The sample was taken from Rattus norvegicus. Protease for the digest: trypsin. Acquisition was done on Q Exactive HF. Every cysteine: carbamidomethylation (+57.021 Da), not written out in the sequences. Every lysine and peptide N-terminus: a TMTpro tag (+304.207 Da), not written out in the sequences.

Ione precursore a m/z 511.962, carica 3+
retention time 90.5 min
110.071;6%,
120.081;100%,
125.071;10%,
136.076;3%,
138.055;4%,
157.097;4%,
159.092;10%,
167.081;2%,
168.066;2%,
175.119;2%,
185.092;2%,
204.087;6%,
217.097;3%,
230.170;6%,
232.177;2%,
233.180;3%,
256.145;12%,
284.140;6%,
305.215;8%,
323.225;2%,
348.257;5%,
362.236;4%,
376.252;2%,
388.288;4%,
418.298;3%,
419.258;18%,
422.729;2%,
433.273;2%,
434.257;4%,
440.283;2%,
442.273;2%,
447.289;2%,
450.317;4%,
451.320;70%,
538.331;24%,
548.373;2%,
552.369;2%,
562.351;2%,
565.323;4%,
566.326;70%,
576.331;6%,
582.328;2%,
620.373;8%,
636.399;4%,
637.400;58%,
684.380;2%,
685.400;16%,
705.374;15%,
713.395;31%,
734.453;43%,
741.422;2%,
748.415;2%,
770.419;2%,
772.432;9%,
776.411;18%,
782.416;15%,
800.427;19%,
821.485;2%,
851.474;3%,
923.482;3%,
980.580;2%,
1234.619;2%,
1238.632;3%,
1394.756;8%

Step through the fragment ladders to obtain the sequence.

The 3+ precursor ion, m/z 511.962, has neutral mass 1532.864 Da.

y series, read from the C-terminus, beginning at water plus a proton (19.018):
y1 451.320: +432.302 = K(+304.21)
y2 637.400: +186.080 = W
y3 734.453: +97.053 = P
y4 821.485: +87.032 = S
How far from the last y ion to MH+? 712.39 = an open gap

b series, read from the N-terminus, starting from a proton (1.007):
b1 362.236: +361.229 = G with the terminal +304.21
b2 419.258: +57.022 = G
b3 566.326: +147.068 = F
b4 713.395: +147.069 = F
b5 800.427: +87.032 = S
From the end of the b ladder to the whole peptide (MH+, less water): 715.43 = an open gap

The spectrum matches GGFFSPWK, whose calculated mass is 1532.864 Da.

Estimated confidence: 0.99
Annotation: 120.081: immonium F | 157.097: internal SP-CO | 159.092: immonium W | 167.081: internal SP-H2O | 185.092: internal SP | 256.145: internal PW-CO | 284.140: internal PW | 305.215: intact tag | 362.236: b1 | 419.258: b2 | 451.320: y1 | 538.331: a3 | 566.326: b3 | 620.373: y2-NH3 | 637.400: y2 | 685.400: a4 | 713.395: b4 | 734.453: y3 | 772.432: a5 | 782.416: b5-H2O | 800.427: b5 | 821.485: y4